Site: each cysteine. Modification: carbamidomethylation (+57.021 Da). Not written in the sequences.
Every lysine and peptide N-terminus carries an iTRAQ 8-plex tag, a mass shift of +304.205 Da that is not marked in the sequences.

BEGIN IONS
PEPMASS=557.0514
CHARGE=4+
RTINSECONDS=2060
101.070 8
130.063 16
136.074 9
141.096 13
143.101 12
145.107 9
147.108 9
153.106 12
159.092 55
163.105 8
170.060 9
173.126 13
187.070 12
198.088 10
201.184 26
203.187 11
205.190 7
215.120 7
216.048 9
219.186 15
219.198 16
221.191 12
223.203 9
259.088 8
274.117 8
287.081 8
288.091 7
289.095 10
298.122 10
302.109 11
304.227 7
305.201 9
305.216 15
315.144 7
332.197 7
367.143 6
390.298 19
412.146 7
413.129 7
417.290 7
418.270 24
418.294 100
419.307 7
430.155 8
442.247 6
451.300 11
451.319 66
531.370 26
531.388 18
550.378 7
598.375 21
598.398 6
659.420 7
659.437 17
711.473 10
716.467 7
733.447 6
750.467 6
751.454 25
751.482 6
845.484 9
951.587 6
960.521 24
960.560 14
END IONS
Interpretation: LLQGEDWQSIGGSVK [confident, 99%]
Modifications: only the fixed ones; Monoisotopic mass: 2224.2313 Da; Precursor mass error: -24.6 ppm; Matched intensity: 41%; Protein's organism: Arachis hypogaea; Neutral mass: 2224.176 Da
Ion assignments:
101.070 imm. Q
159.092 imm. W
390.298 a1+
418.294 b1+
430.155 int. QGED
451.319 y1+
531.388 b2+
550.378 y2+
659.437 b3+
716.467 b4+
733.447 y5-H2O+
751.454 y5+
951.587 y7+
960.521 b6+

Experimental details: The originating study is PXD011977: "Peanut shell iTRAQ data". The sample was taken from Arachis hypogaea. Recorded for this sample: run type: fraction series; material: shell; extract: high-pH reversed-phase peptide fraction; itraq channels: mixed treatment conditions. Proteins were digested with trypsin. The peptides were measured on TripleTOF 5600.